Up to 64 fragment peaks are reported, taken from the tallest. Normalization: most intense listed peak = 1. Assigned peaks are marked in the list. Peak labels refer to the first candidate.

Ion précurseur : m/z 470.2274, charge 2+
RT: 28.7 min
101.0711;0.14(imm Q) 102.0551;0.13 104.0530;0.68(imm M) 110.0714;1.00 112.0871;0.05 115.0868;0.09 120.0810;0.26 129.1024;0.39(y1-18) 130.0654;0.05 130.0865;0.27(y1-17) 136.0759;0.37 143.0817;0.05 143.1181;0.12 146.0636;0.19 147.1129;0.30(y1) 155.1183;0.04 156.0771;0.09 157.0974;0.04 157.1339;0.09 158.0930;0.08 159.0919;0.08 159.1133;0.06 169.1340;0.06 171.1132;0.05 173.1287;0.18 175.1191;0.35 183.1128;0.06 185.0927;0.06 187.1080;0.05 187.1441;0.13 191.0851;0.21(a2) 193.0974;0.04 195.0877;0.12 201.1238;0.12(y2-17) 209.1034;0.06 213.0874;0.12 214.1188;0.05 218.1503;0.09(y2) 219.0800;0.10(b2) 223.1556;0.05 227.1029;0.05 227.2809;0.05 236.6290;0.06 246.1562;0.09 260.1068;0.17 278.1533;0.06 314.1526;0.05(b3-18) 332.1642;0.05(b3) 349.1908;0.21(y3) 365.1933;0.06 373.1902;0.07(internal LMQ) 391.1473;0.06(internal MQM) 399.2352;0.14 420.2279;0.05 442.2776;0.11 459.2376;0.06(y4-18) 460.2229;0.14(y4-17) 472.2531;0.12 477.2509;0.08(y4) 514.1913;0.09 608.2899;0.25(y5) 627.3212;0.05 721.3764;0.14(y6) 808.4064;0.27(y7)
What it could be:
1. MSLMQMAK: very strong, 99%
Chemical formula: C38H70N10O11S3 | Mass error: +1.6 ppm | Matched intensity: 41% | Backbone bonds with an ion: 7 of 7 | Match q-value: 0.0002 | Neutral mass: 938.440 Da | Termini: one end was not made by the enzyme | Stretches of unproven order: none

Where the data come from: The enzyme used for digestion was trypsin. Fragmentation by HCD.